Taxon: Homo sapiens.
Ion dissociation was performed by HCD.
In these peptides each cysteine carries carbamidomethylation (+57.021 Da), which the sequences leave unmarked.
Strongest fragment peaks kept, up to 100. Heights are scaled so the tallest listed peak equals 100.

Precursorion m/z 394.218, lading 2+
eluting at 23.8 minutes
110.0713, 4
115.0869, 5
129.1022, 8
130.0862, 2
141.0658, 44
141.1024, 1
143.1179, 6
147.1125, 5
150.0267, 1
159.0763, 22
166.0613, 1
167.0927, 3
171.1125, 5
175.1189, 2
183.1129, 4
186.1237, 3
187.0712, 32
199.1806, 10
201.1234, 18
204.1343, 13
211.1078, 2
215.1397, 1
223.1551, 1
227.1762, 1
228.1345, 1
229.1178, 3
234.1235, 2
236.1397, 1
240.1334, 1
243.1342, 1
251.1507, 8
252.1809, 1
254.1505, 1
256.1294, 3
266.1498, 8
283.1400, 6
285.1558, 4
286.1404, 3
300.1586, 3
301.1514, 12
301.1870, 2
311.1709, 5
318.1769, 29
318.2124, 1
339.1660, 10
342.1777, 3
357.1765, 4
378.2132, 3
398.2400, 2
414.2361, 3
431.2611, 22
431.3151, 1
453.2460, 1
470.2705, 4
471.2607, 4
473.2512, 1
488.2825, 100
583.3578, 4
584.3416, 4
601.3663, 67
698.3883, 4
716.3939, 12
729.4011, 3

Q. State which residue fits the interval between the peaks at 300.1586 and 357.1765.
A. A residue mass of 57.0215, that of glycine (G), matches the observed gap of 57.0179.

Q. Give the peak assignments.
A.
147.1125	y1 +K
204.1343	y2 +G
318.1769	y3 +N
431.2611	y4 +I
488.2825	y5 +G
601.3663	y6 +L
301.1870	y6^2
716.3939	y7 +D
187.0712	b2 +AD
300.1586	b3 +L
357.1765	b4 +G
129.1022	y1-18
130.0862	y1-17
186.1237	y2-18
301.1514	y3-17
414.2361	y4-17
471.2607	y5-17
584.3416	y6-17
698.3883	y7-18
339.1660	b4-18
159.0763	a2
143.1179	internal LG-28
171.1125	internal LG
201.1234	internal DL-28
228.1345	internal IN
229.1178	internal DL
285.1558	internal GIN
286.1404	internal DLG
342.1777	internal GING
398.2400	internal LGIN

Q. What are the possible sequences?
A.
- ADLGINGK | 99%

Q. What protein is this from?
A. Protocadherin-12 (PCDH12, Q9NPG4), residues 487 to 494.

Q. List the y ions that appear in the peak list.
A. y1, y2, y3, y4, y5, y6 and y7.

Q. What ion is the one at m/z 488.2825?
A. Identity of m/z 488.2825: y5 - the last 5 residues (GINGK), charge 1+.